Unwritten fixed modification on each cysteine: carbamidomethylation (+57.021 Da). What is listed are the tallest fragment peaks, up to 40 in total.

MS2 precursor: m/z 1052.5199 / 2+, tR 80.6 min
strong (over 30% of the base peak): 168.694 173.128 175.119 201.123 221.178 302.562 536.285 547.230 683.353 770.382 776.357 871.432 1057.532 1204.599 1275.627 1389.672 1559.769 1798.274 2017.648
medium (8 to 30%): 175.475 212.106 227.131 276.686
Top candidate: SIQTDGINAFSVTSFGFGQK
Estimated confidence: 99%
Formula: C94H142N24O31 | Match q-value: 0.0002 | From protein: Fatty acid synthase subunit alpha (ASPBRDRAFT_205359, A0A1L9UUG5)
Annotated peaks: y(5) 536.285, y(11) 1204.599, y(13) 1389.672, y(10) 1057.532, y(8) 871.432, y(15) 1559.769, b(2) 201.123, a(2) 173.128, y(7) 770.382, y(6) 683.353, y(12) 1275.627

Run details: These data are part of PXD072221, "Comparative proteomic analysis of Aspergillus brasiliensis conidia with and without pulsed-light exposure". Sample from Aspergillus brasiliensis CBS 101740. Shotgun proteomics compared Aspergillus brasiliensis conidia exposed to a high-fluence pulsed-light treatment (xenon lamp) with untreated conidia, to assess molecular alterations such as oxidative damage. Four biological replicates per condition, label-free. Recorded for this sample: strain: CBS 101740; material: conidia; treatment: pulsed light; dose: 1.24 J/cm2. Enzymatic digestion was performed using trypsin. Measurements were performed with Q Exactive HF as the instrument.